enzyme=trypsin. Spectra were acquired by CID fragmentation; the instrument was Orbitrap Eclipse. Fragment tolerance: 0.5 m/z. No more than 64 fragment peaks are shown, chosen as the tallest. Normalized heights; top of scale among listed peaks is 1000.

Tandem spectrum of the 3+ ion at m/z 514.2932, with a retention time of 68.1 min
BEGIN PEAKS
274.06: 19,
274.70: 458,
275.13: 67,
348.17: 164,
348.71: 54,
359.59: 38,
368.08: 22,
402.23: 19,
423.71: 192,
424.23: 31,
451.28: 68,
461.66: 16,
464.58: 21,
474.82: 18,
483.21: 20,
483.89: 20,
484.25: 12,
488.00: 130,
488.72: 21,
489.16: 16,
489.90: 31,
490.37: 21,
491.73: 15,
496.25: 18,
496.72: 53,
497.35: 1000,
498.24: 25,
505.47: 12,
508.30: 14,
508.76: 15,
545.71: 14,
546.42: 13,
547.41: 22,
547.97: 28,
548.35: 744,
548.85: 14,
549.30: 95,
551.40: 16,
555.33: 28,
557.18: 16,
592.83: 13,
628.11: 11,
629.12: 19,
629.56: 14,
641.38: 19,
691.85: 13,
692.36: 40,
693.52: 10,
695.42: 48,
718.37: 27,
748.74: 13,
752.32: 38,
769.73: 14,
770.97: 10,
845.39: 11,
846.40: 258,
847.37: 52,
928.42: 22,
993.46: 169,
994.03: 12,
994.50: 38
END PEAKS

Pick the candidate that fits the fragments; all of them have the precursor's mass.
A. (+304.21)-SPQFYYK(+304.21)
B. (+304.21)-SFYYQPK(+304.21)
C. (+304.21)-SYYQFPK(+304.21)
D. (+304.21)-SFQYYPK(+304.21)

Candidate C.

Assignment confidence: very high, 99%
Ion assignments:
y(1): 451.28
y(2): 548.35
y(2) 2+: 274.70
y(3): 695.42
y(3) 2+: 348.17
b(2): 555.33
b(3): 718.37
b(4): 846.40
b(4) 2+: 423.71
b(5): 993.46
b(5) 2+: 497.35
b(4) M+1: 847.37